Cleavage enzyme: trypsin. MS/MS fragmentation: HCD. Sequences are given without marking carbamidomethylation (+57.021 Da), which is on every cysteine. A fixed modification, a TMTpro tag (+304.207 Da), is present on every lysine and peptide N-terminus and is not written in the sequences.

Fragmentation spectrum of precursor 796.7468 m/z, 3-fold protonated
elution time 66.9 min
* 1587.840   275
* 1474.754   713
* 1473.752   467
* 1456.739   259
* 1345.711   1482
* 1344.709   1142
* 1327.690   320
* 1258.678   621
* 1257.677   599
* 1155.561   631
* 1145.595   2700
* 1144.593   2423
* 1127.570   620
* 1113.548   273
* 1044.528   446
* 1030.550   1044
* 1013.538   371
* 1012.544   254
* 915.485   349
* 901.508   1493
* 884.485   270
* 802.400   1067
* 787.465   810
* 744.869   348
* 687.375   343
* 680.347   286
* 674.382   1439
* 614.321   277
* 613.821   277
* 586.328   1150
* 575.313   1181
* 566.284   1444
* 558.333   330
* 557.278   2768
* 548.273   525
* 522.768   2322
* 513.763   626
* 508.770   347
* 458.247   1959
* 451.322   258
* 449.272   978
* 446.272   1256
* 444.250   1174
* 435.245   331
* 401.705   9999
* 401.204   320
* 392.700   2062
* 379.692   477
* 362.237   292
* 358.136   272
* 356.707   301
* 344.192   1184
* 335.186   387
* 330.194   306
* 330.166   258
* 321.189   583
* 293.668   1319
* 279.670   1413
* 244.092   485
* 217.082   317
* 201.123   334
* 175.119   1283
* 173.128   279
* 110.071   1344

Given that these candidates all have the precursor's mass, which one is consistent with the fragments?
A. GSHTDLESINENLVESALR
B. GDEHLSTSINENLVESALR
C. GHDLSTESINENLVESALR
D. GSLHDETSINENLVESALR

A; GSHTDLESINENLVESALR. Matching the b and y ions to the spectrum gives 24 for A, 14 for B, 18 for C and 15 for D.

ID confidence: 99%
Peak annotations: b5^2+ 401.705; b8-18^2+ 557.278; y10 iso1 1145.595; y10 1144.593; b7^2+ 522.768; b5-18^2+ 392.700; b6^2+ 458.247; y8 901.508; y12 iso1 1345.711; b8^2+ 566.284; y6 674.382; Imm-H 110.071; b3^2+ 293.668; y1 175.119; y4 446.272; b4^2+ 344.192; y5 575.313; b3 586.328; y12 1344.709; b5 802.400; y9 1030.550; b2 449.272; y7 787.465; y13 iso1 1474.754; b7-18^2+ 513.763; y11 iso1 1258.678; y10-17 1127.570; y11 1257.677; NE internal 244.092; y13 1473.752; b7 1044.528; b4-18^2+ 335.186; b6 915.485; b4 687.375; SI internal 201.123; a3 558.333; ESAL internal 401.204; y12-17 1327.690; TD internal 217.082; b1 362.237; SI-28 internal 173.128; b9-18^2+ 613.821; b9-18^2+ iso1 614.321; b8-18 1113.548; NEN internal 358.136; y8-17 884.485; y13-17 1456.739; TDL internal 330.166; y9-18 1012.544